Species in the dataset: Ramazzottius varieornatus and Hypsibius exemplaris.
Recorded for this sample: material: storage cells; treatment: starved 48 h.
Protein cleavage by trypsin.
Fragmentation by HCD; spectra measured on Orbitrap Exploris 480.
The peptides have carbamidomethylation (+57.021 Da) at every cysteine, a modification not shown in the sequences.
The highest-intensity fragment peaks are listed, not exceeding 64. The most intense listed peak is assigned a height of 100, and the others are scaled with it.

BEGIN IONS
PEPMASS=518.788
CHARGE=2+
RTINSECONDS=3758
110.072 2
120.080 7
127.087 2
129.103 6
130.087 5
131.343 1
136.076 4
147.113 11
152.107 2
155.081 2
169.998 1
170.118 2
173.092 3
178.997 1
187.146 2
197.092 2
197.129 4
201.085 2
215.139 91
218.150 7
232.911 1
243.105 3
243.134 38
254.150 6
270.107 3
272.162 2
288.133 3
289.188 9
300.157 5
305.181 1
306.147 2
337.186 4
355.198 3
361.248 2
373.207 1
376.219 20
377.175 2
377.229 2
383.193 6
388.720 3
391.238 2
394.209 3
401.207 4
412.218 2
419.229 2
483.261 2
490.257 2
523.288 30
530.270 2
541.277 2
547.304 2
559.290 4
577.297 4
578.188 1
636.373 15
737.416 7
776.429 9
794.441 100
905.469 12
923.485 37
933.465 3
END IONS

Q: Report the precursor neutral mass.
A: Neutral mass: 1035.561 Da; formula: (m/z − 1.00728) × 2.

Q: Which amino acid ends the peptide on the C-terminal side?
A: Lysine (K).

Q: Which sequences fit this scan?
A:
1. LEGTIFSAAK - 99%

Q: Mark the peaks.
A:
m/z 120.080: imm F
m/z 129.103: y1-H2O
m/z 130.087: y1-NH3
m/z 147.113: y1
m/z 215.139: a2
m/z 218.150: y2
m/z 243.134: b2
m/z 272.162: a3
m/z 288.133: FSA-H2O internal
m/z 289.188: y3
m/z 300.157: b3
m/z 306.147: FSA internal
m/z 373.207: a4
m/z 376.219: y4
m/z 383.193: b4-H2O
m/z 388.720: y8-H2O^2
m/z 401.207: b4
m/z 419.229: GTIF internal
m/z 523.288: y5
m/z 636.373: y6
m/z 737.416: y7
m/z 776.429: y8-H2O
m/z 794.441: y8
m/z 905.469: y9-H2O
m/z 923.485: y9